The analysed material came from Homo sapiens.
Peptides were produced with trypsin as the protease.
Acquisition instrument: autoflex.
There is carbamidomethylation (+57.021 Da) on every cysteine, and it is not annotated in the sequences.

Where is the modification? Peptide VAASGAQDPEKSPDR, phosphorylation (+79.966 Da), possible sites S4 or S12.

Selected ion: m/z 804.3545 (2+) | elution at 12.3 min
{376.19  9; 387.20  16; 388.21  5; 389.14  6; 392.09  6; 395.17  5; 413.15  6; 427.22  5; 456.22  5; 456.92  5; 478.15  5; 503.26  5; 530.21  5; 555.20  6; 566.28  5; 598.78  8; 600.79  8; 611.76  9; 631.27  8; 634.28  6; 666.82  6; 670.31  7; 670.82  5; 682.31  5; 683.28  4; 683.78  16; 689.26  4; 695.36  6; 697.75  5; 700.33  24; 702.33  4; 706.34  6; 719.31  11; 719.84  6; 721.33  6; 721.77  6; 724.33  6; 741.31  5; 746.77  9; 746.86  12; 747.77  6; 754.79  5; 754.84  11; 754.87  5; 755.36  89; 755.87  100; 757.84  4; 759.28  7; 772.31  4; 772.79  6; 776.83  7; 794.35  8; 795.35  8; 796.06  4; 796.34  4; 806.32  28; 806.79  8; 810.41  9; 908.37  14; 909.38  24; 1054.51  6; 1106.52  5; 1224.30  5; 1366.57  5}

The modification is on S12: VAASGAQDPEKS(+79.97)PDR. For y10(2+) at 611.76, b8 at 700.33 and y7 at 908.37, S12 gives a match and placement on S4 gives none.

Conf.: 0.99
What each peak is: y3 387.20; y4-H3PO4 456.22; y10(2+) 611.76; y11-H2O(2+) 631.27; y13-H3PO4(2+) 670.31; b8-H2O 682.31; y12(2+) 683.78; b8 700.33; y13(2+) 719.31; y14(2+) 754.84; parent-H3PO4(2+) 755.36; parent-H3PO4(2+) isotope 755.87; parent-H2O(2+) 795.35; y7-H3PO4 810.41; y7 908.37; b10-NH3 909.38; b11 1054.51; y12 1366.57